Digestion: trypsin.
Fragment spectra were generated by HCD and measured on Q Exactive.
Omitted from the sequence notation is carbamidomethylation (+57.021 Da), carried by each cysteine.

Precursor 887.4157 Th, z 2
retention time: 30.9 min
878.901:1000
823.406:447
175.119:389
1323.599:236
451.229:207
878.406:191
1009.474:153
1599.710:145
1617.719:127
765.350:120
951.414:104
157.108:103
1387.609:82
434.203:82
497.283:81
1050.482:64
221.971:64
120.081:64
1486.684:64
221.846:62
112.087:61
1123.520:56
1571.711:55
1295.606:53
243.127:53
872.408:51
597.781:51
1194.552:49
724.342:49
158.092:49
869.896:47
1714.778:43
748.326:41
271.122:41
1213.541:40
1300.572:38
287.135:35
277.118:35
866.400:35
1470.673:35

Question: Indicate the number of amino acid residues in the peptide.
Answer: 15 residues.

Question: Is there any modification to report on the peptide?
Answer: Modifications to report: none.

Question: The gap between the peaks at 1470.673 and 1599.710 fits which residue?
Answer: Between the peaks lies a gap of 129.037, matching glutamate (E), for which the residue mass is 129.043.

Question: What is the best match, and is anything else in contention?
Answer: RMVSSYVGENAEFER - 99%

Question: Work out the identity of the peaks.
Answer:
112.09 immonium R-NH3
120.08 immonium F
157.11 y1-H2O
158.09 y1-NH3
175.12 y1
271.12 b2-NH3
277.12 int(EF)
287.14 y2-NH3
434.20 y3-NH3
451.23 y3
597.78 b11^2
724.34 b6
748.33 y6-NH3
765.35 y6
823.41 b7
878.41 precursor-H2O^2
878.90 precursor-NH3^2
951.41 y8
1009.47 b9
1050.48 y9
1123.52 b10
1194.55 b11
1213.54 y10
1295.61 a12
1300.57 y11
1323.60 b12
1387.61 y12
1470.67 b13
1486.68 y13
1571.71 a14
1599.71 b14
1617.72 y14

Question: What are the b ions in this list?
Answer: b6, b7, b9, b10, b11, b12, b13 and b14.

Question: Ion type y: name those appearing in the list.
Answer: y1, y3, y6, y8, y9, y10, y11, y12, y13 and y14.

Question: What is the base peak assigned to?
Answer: The peak at m/z 878.901 belongs to precursor-NH3^2, i.e. the whole peptide after loss of ammonia.

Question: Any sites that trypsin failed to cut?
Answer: Missed sites: 1, after R1.